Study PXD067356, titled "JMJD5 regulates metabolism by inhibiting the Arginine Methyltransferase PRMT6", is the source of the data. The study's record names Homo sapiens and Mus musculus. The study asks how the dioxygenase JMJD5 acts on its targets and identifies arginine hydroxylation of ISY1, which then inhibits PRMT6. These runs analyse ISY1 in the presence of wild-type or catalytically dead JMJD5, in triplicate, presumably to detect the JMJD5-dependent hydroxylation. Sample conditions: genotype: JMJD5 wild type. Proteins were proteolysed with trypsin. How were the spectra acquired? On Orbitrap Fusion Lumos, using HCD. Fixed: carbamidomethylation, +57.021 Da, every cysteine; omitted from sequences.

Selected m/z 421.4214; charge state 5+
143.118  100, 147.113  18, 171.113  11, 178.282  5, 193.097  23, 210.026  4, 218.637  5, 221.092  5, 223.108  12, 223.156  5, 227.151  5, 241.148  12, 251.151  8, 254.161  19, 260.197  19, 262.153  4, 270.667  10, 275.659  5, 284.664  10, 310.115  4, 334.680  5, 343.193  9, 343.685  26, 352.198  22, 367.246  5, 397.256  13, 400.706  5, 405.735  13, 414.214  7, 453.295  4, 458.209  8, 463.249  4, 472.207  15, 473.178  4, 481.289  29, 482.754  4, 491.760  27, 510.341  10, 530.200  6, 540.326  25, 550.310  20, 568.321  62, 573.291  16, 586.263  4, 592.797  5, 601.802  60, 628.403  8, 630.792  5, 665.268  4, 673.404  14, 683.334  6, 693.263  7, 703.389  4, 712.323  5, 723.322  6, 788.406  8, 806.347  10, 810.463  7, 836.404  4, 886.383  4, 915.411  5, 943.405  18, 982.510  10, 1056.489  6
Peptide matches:
1. GIPRINSYGYGDHYIHIK (0.99)
Theoretical neutral mass: 2102.0698 Da | Precursor mass error: +0.4 ppm | Explained intensity: 62% | Bonds covered: 12 of 17 | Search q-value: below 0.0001
Fragment assignments:
143.118  100 <a2>, 147.113  18 <y1>, 171.113  11 <b2>, 178.282  5 <n/a>, 193.097  23 <internal YG-CO>, 210.026  4 <n/a>, 218.637  5 <n/a>, 221.092  5 <internal YG>, 223.108  12 <n/a>, 223.156  5 <internal IH-CO>, 227.151  5 <n/a>, 241.148  12 <n/a>, 251.151  8 <internal IH>, 254.161  19 <internal PR>, 260.197  19 <y2>, 262.153  4 <n/a>, 270.667  10 <n/a>, 275.659  5 <n/a>, 284.664  10 <n/a>, 310.115  4 <internal GDH>, 334.680  5 <n/a>, 343.193  9 <n/a>, 343.685  26 <n/a>, 352.198  22 <n/a>, 367.246  5 <internal IPR>, 397.256  13 <y3>, 400.706  5 <n/a>, 405.735  13 <y6^2+>, 414.214  7 <internal HYI>, 453.295  4 <n/a>, 458.209  8 <n/a>, 463.249  4 <y7^2+>, 472.207  15 <n/a>, 473.178  4 <internal YGDH>, 481.289  29 <internal PRIN>, 482.754  4 <y8-H2O^2+>, 491.760  27 <y8^2+>, 510.341  10 <y4>, 530.200  6 <n/a>, 540.326  25 <n/a>, 550.310  20 <n/a>, 568.321  62 <internal PRINS>, 573.291  16 <y9^2+>, 586.263  4 <n/a>, 592.797  5 <y10-H2O^2+>, 601.802  60 <y10^2+>, 628.403  8 <n/a>, 630.792  5 <n/a>, 665.268  4 <n/a>, 673.404  14 <y5>, 683.334  6 <y11^2+>, 693.263  7 <n/a>, 703.389  4 <n/a>, 712.323  5 <n/a>, 723.322  6 <n/a>, 788.406  8 <n/a>, 806.347  10 <n/a>, 810.463  7 <y6>, 836.404  4 <n/a>, 886.383  4 <n/a>, 915.411  5 <n/a>, 943.405  18 <n/a>, 982.510  10 <y8>, 1056.489  6 <n/a>